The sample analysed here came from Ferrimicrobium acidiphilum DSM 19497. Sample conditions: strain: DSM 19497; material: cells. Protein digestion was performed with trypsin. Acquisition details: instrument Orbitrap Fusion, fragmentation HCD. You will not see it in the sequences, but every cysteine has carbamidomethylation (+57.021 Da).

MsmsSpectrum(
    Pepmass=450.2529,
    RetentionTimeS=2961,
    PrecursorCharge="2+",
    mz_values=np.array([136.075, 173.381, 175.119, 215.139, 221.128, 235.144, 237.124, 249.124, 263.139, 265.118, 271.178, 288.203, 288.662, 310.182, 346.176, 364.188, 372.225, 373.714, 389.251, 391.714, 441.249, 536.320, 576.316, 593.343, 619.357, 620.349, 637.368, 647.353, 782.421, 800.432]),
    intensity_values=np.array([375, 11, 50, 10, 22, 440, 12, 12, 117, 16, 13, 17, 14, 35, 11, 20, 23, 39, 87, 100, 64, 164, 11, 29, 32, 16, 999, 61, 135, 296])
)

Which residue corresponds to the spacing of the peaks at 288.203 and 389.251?
The spacing comes out at 101.048. That corresponds to threonine (T), residue mass 101.048.

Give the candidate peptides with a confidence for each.
VYTFTIR (99%)

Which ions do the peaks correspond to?
136.08 [imm. Y]; 175.12 [y1]; 215.14 [int. TI]; 221.13 [int. TF-CO]; 235.14 [a2]; 237.12 [int. YT-CO]; 249.12 [int. TF]; 263.14 [b2]; 265.12 [int. YT]; 271.18 [y2-NH3]; 288.20 [y2]; 310.18 [y5-H2O(2+)]; 346.18 [b3-H2O]; 364.19 [b3]; 372.23 [y3-NH3]; 389.25 [y3]; 391.71 [y6-H2O(2+)]; 441.25 [p-H2O(2+)]; 536.32 [y4]; 619.36 [y5-H2O]; 637.37 [y5]; 782.42 [y6-H2O]; 800.43 [y6]

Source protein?
Heme-binding protein A (hbpA, A0A0D8FTQ9), residues 104 to 110.

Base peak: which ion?
Peak at m/z 637.368, assigned y5: the last 5 residues (TFTIR), charge 1+.